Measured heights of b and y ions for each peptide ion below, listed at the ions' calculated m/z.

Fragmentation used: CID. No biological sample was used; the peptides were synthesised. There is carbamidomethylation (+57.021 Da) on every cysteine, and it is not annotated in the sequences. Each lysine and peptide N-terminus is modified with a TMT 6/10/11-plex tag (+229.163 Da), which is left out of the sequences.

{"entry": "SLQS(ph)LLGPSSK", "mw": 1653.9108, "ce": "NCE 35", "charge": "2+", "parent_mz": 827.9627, "mass_to_charge": [317.202, 376.276, 430.286, 463.308, 549.294, 550.340, 558.345, 613.323, 647.393, 669.865, 704.414, 725.343, 817.498, 838.427, 930.582, 951.511, 1008.533, 1097.581, 1105.586, 1225.639, 1279.650, 1338.723], "intensity": [9, 24, 12, 10, 2, 4, 23, 1, 48, 5, 100, 10, 25, 2, 38, 49, 26, 8, 2, 1, 5, 3], "label": ["b1+", "y1+", "b2+", "y2+", "y8++", "y3+", "b3+", "y9++", "y4+", "y10++", "y5+", "b4+", "y6+", "b5+", "y7+", "b6+", "b7+", "y8+", "b8+", "y9+", "b10+", "y10+"]}

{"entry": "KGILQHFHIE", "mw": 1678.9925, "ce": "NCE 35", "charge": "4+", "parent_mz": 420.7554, "mass_to_charge": [148.060, 261.145, 341.669, 365.198, 379.270, 398.203, 405.698, 428.273, 435.812, 473.959, 499.842, 511.654, 545.272, 568.371, 641.905, 682.331, 710.435], "intensity": [5, 7, 4, 2, 23, 3, 1, 4, 17, 100, 17, 27, 7, 14, 26, 5, 3], "label": ["y1+", "y2+", "y5++", "y9+++", "b3++", "y3+", "y6++", "b7+++", "b4++", "b8+++", "b5++", "b9+++", "y4+", "b6++", "b7++", "y5+", "b8++"]}

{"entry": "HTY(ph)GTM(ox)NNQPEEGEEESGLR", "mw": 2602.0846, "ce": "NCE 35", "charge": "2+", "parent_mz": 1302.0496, "mass_to_charge": [432.257, 561.299, 690.342, 711.306, 869.376, 876.406, 957.382, 1005.448, 1016.411, 1068.415, 1118.939, 1130.454, 1134.491, 1158.452, 1214.994, 1231.544, 1244.497, 1359.602, 1372.555, 1473.645, 1587.688, 1598.651, 1727.693, 1734.724, 1784.715, 1892.793, 1913.757], "intensity": [3, 5, 3, 1, 1, 21, 2, 6, 2, 1, 2, 5, 2, 2, 8, 33, 100, 3, 11, 5, 2, 4, 8, 2, 2, 3, 1], "label": ["y4+", "y5+", "y6+", "b3+", "b5+", "y8+", "b14++", "y9+", "b6+", "y18++", "y19++", "b7+", "y10+", "b18++", "b19++", "y11+", "b8+", "y12+", "b9+", "y13+", "y14+", "b11+", "b12+", "y15+", "b13+", "y17+", "b14+"]}